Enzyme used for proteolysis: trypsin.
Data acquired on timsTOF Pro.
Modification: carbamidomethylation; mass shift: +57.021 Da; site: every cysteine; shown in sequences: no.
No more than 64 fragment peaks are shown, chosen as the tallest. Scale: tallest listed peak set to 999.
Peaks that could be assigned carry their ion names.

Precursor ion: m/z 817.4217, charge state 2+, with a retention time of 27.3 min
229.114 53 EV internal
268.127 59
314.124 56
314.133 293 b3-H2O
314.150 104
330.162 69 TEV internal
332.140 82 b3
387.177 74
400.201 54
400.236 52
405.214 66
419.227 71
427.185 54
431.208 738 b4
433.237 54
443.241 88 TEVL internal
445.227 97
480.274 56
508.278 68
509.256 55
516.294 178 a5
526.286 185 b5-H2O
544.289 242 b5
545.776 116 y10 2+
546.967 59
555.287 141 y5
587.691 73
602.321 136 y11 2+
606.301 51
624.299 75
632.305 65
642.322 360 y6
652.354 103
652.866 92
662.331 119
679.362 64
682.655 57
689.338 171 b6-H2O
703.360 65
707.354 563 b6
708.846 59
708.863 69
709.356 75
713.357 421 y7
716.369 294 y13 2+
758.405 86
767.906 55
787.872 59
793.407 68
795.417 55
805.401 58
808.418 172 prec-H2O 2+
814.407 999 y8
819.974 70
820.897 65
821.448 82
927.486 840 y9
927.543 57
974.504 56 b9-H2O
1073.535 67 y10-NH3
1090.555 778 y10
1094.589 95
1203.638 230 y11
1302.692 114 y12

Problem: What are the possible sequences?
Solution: TTEVLYITASHSVGR
Posterior probability: 99%